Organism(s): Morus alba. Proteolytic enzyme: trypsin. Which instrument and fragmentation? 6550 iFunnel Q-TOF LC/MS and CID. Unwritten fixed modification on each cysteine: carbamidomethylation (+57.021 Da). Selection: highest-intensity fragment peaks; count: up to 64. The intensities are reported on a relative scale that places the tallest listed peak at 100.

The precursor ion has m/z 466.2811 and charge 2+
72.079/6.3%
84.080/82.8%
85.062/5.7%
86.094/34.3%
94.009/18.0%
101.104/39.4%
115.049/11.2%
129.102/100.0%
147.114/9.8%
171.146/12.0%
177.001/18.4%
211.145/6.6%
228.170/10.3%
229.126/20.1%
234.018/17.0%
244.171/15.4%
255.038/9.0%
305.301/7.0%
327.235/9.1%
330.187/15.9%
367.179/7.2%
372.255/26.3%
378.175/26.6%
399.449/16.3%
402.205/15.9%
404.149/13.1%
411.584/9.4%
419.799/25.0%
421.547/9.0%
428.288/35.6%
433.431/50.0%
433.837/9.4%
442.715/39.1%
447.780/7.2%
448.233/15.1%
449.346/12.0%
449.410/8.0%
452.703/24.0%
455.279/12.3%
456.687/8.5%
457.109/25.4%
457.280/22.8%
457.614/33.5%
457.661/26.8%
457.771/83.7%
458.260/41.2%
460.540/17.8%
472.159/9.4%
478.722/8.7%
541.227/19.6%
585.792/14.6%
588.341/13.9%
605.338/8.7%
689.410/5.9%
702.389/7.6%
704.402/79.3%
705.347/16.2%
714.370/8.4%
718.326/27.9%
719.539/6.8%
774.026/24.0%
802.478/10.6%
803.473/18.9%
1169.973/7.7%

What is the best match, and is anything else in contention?
#1 KVVTELSR (confidence 0.90)

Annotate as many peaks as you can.
72.079 immonium V, 84.080 immonium K-NH3, 86.094 immonium L/I, 211.145 b2-NH3+, 228.170 b2+, 327.235 b3+, 428.288 b4+, 457.280 parent-H2O++, 457.771 parent-NH3++, 704.402 y6+, 803.473 y7+

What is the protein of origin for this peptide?
Chaperone protein (L484_004713, W9RSC3, Morus notabilis), residues 826 to 833.